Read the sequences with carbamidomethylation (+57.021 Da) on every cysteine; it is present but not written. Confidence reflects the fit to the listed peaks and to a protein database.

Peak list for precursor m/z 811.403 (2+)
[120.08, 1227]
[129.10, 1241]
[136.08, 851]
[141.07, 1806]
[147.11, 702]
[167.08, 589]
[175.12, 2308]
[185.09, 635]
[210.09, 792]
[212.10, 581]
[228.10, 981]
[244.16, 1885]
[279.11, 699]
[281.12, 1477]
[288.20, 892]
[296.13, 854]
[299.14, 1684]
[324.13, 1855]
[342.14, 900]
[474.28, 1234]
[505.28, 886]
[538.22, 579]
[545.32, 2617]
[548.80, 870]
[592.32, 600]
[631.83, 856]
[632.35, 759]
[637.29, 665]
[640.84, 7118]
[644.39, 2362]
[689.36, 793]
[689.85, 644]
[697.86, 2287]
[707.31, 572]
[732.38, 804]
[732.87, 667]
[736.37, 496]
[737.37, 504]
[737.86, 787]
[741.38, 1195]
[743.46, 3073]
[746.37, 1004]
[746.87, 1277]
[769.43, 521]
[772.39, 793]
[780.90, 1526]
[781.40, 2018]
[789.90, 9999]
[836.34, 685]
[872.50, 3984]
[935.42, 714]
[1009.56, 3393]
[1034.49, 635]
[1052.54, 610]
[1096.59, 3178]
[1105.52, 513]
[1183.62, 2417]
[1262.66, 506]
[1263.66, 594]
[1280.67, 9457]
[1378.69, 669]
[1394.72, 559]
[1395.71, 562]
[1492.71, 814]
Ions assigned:
175.12,y1
288.20,y2
474.28,y3
545.32,y4
644.39,y5
743.46,y6
872.50,y7
1009.56,y8
505.28,y8++
1096.59,y9
548.80,y9++
1183.62,y10
592.32,y10++
1280.67,y11
640.84,y11++
1394.72,y12
697.86,y12++
741.38,y13++
141.07,b1
228.10,b2
342.14,b3
1262.66,y11-H2O
631.83,y11-H2O++
732.38,y13-H2O++
732.87,y13-NH3++
210.09,b2-H2O
324.13,b3-H2O
167.08,PS-H2O internal
185.09,PS internal
212.10,NP internal
281.12,SNP-H2O internal
299.14,SNP internal
538.22,PSSHE internal
637.29,PSSHEV internal
1263.66,y11-H2O isotope
Assignment: [Carbamyl]-PSNPSSHEVVAWIR, near certain, 99%
PTMs: carbamylation on the N-terminus
Formula: C71H108N22O22
Backbone bonds with an ion: 13 of 13
Residues the ladder does not order: none

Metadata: Organism(s): Homo sapiens. Conditions of this sample: run type: fraction series; strain: HEK293; material: cells; dose: 250 µg peptide; fraction: 04. Cleaved with trypsin. Fragmentation method: HCD.